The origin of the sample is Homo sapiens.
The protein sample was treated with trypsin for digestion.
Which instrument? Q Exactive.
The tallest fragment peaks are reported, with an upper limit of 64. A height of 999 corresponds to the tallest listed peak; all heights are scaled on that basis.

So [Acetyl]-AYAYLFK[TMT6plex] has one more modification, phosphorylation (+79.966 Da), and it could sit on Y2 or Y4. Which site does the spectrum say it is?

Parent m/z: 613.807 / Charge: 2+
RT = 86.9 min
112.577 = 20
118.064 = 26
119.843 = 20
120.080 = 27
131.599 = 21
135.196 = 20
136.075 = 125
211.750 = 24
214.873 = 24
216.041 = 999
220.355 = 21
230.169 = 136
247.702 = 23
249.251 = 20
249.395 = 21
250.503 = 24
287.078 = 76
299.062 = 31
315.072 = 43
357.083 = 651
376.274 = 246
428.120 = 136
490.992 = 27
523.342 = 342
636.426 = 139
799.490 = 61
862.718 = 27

Take b2 at 357.083, b3 at 428.120 and y4 at 799.490: this evidence fits Y2 and not Y4. Y2 carries the modification: [Acetyl]-AY[Phospho]AYLFK[TMT6plex].

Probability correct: 0.99
Assignments:
376.27,y1 +K[TMT6plex]
523.34,y2 +F
636.43,y3 +L
799.49,y4 +Y
357.08,b2 +[Acetyl]-AY[Phospho]
428.12,b3 +A
287.08,Y[Phospho]A-CO internal
315.07,Y[Phospho]A internal
120.08,imm F
136.08,imm Y
216.04,imm Y(ph)
230.17,tag ion